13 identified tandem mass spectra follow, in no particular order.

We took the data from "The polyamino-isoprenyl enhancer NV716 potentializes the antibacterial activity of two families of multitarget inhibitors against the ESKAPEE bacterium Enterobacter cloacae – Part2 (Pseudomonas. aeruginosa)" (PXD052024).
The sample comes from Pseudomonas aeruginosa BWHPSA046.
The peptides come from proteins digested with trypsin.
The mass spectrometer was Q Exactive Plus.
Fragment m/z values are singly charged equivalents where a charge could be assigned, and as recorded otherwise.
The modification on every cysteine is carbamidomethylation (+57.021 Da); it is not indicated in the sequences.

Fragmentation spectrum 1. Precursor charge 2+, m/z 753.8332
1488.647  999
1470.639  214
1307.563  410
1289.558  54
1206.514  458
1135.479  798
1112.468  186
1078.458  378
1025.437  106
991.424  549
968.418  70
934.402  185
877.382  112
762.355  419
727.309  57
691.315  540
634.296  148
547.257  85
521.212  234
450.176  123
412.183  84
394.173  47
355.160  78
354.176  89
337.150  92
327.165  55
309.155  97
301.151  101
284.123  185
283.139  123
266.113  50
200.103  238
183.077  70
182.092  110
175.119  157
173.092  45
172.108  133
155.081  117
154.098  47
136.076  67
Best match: QATAGSGGDAGLACDR [very high, 99%]
Elemental formula: C57H95N21O25S | Cleavages seen: 13 of 15 | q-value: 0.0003
Peaks accounted for: 155.081 = internal-AT-18; 172.108 = a2; 173.092 = internal-AT; 175.119 = y1; 182.092 = b2-18; 183.077 = b2-17; 200.103 = b2; 283.139 = b3-18; 284.123 = b3-17; 301.151 = b3; 354.176 = b4-18; 355.160 = b4-17; 412.183 = b5-17; 450.176 = y3; 521.212 = y4; 634.296 = y5; 691.315 = y6; 762.355 = y7; 877.382 = y8; 934.402 = y9; 991.424 = y10; 1078.458 = y11; 1135.479 = y12; 1206.514 = y13; 1289.558 = y14-18; 1307.563 = y14

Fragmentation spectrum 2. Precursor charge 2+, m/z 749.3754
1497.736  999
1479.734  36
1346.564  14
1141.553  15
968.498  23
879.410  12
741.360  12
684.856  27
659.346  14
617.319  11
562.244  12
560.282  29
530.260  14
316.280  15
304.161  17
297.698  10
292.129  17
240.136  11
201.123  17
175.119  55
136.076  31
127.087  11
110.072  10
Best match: ERAPNTWLPEER [high, 90%]
Elemental formula: C65H100N20O21 | Cleavages seen: 5 of 11 | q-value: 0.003
Peaks accounted for: 175.119 = y1; 304.161 = y2; 530.260 = y4; 684.856 = y11^2; 968.498 = b8; 1141.553 = y9

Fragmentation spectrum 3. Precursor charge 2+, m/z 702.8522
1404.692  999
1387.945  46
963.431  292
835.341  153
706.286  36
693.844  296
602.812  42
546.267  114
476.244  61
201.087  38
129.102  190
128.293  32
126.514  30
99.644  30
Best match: EALKKEDDEATR [very high, 99%]
Elemental formula: C57H97N17O24 | Cleavages seen: 6 of 11 | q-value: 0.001
Peaks accounted for: 201.087 = b2; 476.244 = y4; 546.267 = y9^2; 602.812 = y10^2; 693.844 = prec-18^2; 706.286 = y6; 835.341 = y7; 963.431 = y8; 1404.692 = prec

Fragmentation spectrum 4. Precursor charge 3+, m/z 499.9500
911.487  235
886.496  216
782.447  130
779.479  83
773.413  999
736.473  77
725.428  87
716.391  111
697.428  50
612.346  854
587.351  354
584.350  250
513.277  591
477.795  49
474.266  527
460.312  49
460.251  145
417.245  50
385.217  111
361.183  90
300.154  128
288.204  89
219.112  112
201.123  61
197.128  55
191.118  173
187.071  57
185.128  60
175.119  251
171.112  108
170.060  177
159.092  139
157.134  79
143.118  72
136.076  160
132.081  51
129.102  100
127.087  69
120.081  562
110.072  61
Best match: RLDQVIGELGLER [very high, 99%]
Elemental formula: C64H112N20O21 | Cleavages seen: 9 of 12 | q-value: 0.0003
Peaks accounted for: 127.087 = b2-17^2; 143.118 = internal-IG-28; 171.112 = internal-IG; 175.119 = y1; 187.071 = internal-GE; 300.154 = internal-IGE; 385.217 = b3; 417.245 = y3; 474.266 = y4; 513.277 = b4; 584.350 = a5; 587.351 = y5; 612.346 = b5; 697.428 = a6; 716.391 = y6; 725.428 = b6; 773.413 = y7; 782.447 = b7; 886.496 = y8; 911.487 = b8

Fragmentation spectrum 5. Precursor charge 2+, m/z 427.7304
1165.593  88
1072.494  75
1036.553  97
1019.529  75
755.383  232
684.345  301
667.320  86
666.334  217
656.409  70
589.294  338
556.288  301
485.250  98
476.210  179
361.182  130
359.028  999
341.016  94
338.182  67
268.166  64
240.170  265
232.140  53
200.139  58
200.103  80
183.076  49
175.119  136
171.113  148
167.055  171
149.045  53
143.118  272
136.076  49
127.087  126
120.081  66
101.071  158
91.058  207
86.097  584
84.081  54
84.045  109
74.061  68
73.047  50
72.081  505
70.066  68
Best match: VAQAFYR [very high, 99%]
Elemental formula: C40H59N11O10 | Cleavages seen: 6 of 6 | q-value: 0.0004
Peaks accounted for: 72.081 = immonium V; 84.045 = immonium Q-17; 101.071 = immonium Q; 120.081 = immonium F; 136.076 = immonium Y; 143.118 = a2; 171.113 = b2; 175.119 = y1; 338.182 = y2; 485.250 = y3; 556.288 = y4; 667.320 = y5-17; 684.345 = y5; 755.383 = y6

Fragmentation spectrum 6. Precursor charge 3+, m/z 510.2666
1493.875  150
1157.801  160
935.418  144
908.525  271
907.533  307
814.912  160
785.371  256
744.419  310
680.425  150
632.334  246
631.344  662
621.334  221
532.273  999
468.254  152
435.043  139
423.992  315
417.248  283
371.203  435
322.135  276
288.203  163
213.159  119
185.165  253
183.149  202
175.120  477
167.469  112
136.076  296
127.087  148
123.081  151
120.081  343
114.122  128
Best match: LADGVEAELVDELR [high, 90%]
Elemental formula: C65H109N17O25 | Cleavages seen: 6 of 13 | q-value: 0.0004
Peaks accounted for: 175.120 = y1; 288.203 = y2; 417.248 = y3; 532.273 = y4; 631.344 = y5; 744.419 = y6; 785.371 = b8

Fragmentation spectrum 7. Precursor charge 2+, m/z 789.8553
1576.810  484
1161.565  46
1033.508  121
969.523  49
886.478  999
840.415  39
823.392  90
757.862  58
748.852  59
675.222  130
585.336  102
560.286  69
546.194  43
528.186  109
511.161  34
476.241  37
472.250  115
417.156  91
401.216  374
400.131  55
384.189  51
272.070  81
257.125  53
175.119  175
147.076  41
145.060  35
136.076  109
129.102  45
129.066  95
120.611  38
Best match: ECQQM(+15.99)PGFLAPER [very high, 99%]
Elemental formula: C66H103N19O22S2 | Cleavages seen: 7 of 12 | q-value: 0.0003
Peaks accounted for: 175.119 = y1; 257.125 = internal-QQ; 272.070 = b2-18; 384.189 = y3-17; 400.131 = b3-18; 401.216 = y3; 417.156 = internal-CQQ; 472.250 = y4; 528.186 = b4-18; 546.194 = b4; 585.336 = y5; 675.222 = b5-18; 886.478 = y8; 1033.508 = y9; 1161.565 = y10

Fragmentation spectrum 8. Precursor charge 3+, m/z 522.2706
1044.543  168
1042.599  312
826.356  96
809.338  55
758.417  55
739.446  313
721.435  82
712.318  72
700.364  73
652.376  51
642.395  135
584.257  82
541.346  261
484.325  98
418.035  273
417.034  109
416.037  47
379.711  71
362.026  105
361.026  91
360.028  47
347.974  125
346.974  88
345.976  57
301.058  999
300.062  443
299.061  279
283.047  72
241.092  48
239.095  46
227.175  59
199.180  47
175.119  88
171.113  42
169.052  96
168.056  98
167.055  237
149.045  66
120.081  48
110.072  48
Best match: NQHGFQNPTGPIVR [very high, 99%]
Elemental formula: C68H105N23O20 | Cleavages seen: 7 of 13 | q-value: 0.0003
Peaks accounted for: 110.072 = immonium H; 120.081 = immonium F; 175.119 = y1; 484.325 = y4; 541.346 = y5; 584.257 = b5; 642.395 = y6; 712.318 = b6; 721.435 = y7-18; 739.446 = y7; 809.338 = b7-17; 826.356 = b7

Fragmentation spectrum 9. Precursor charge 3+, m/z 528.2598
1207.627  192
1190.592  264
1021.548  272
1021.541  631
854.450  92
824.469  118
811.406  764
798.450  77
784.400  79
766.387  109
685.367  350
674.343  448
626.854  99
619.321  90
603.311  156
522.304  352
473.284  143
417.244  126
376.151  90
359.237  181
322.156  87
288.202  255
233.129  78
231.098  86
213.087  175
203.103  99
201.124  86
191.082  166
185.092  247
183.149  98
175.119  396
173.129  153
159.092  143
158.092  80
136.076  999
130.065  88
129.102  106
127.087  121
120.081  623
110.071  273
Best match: DPYWPLHAADELR [very high, 99%]
Elemental formula: C73H103N19O21 | Cleavages seen: 9 of 12 | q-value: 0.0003
Peaks accounted for: 110.071 = immonium H; 136.076 = immonium Y; 158.092 = y1-17; 159.092 = immonium W; 175.119 = y1; 185.092 = a2; 213.087 = b2; 288.202 = y2; 376.151 = b3; 417.244 = y3; 603.311 = y5; 674.343 = y6; 811.406 = y7; 1021.541 = y9; 1190.592 = y10-17; 1207.627 = y10

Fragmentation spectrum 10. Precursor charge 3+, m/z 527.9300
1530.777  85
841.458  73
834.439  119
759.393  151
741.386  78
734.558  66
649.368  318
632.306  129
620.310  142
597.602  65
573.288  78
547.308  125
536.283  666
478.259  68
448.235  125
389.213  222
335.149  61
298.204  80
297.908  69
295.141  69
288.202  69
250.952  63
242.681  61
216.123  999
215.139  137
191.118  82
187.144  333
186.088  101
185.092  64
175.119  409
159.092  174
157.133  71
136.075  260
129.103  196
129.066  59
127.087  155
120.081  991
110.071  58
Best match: TLETDTSGQLFVDR [high, 90%]
Elemental formula: C67H108N18O26 | Cleavages seen: 6 of 13 | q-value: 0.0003
Peaks accounted for: 120.081 = immonium F; 175.119 = y1; 186.088 = internal-GQ; 187.144 = a2; 215.139 = b2; 389.213 = y3; 536.283 = y4; 649.368 = y5; 834.439 = y7

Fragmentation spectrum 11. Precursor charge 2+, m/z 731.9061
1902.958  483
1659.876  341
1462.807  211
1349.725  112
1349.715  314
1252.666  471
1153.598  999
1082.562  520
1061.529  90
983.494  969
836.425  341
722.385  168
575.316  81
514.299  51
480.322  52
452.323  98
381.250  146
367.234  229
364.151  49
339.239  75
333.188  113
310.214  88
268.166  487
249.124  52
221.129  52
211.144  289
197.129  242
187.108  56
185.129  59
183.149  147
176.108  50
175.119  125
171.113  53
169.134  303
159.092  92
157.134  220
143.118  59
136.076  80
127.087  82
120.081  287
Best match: IPVAVFNFLEGTR [very high, 99%]
Elemental formula: C69H107N17O18 | Cleavages seen: 10 of 12 | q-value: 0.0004
Peaks accounted for: 120.081 = immonium F; 143.118 = internal-VA-28; 169.134 = internal-PV-28; 171.113 = internal-VA; 175.119 = y1; 183.149 = a2; 197.129 = internal-PV; 211.144 = b2; 268.166 = internal-PVA; 310.214 = b3; 333.188 = y3; 367.234 = internal-PVAV; 381.250 = b4; 452.323 = a5; 480.322 = b5; 514.299 = internal-PVAVF; 575.316 = y5; 722.385 = y6; 836.425 = y7; 983.494 = y8; 1082.562 = y9; 1153.598 = y10; 1252.666 = y11; 1349.725 = y12; 1462.807 = prec

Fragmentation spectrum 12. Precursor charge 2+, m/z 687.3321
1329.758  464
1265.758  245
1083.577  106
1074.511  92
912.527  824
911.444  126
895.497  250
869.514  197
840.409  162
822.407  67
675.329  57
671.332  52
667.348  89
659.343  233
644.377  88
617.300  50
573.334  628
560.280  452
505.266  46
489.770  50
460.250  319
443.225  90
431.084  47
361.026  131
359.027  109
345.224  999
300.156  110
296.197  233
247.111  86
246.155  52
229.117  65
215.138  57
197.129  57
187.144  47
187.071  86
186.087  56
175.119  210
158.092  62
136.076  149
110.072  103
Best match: GELYATYAGETAK [high, 90%]
Elemental formula: C61H92N14O22 | Cleavages seen: 5 of 12 | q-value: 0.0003
Peaks accounted for: 136.076 = immonium Y; 187.071 = b2; 300.156 = b3; 505.266 = y5; 822.407 = y8-18; 840.409 = y8; 911.444 = y9; 1074.511 = y10

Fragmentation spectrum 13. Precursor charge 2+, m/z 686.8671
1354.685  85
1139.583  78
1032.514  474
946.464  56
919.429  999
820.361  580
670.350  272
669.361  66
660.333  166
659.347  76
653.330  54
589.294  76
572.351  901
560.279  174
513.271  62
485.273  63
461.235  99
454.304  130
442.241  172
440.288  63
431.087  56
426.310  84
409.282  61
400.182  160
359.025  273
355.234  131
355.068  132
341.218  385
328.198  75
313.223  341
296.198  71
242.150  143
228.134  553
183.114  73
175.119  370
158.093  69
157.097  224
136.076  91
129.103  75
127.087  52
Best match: VGALIVCAQNAEK [very high, 99%]
Elemental formula: C58H101N17O19S | Cleavages seen: 8 of 12 | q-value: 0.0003
Peaks accounted for: 129.103 = a2; 157.097 = b2; 228.134 = b3; 242.150 = internal-GAL; 313.223 = a4; 341.218 = b4; 355.234 = internal-GALI; 426.310 = a5; 454.304 = b5; 461.235 = y4; 589.294 = y5; 660.333 = y6; 820.361 = y7; 919.429 = y8; 1032.514 = y9